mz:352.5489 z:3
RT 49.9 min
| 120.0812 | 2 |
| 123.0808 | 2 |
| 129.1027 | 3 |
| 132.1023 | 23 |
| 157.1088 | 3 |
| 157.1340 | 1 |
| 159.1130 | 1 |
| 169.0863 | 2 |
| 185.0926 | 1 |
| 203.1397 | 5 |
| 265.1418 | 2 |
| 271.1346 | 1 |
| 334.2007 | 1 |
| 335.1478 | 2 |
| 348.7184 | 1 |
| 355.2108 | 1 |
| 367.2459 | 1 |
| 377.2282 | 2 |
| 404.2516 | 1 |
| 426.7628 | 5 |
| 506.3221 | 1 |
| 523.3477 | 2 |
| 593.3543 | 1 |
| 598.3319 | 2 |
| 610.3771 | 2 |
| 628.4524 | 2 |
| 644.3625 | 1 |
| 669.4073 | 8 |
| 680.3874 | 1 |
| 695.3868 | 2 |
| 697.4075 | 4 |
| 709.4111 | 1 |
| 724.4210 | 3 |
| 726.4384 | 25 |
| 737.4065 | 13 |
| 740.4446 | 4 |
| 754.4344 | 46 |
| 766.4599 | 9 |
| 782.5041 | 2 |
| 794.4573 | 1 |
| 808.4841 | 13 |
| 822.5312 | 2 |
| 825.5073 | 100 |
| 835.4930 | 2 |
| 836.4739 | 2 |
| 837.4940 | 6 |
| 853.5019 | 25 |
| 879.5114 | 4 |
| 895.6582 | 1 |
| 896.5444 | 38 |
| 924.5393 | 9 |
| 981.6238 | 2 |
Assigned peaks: 825.5073 [a8+], 754.4344 [b7+], 896.5444 [a9+], 853.5019 [b8+], 726.4384 [a7+], 132.1023 [y1+], 737.4065 [b7-NH3+], 924.5393 [b9+], 203.1397 [y2+], 697.4075 [b6+], 835.4930 [b8-H2O+], 523.3477 [b4+], 598.3319 [int. PLRSSG], 836.4739 [b8-NH3+], 610.3771 [b5+], 593.3543 [b5-NH3+], 367.2459 [b3+], 506.3221 [b4-NH3+], 680.3874 [b6-NH3+]
Best candidate: RPLRSSGVAL - 99%
Molecular formula: C45H82N16O13
Mass error: +0.1 ppm
Matched intensity: 77%
Cleavages seen: 7 of 9
Neutral mass: 1054.625 Da
Residues the ladder does not order: R1-L3

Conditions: The material is from Homo sapiens. Sample details: material: lung tumor tissue; clinical group: non-small cell lung carcinoma; extract: MHC class I immunoprecipitation (W6/32), eluted peptides. The spectra come from peptides that were not subjected to protease digestion. Mass spectrometer used: orbitrap.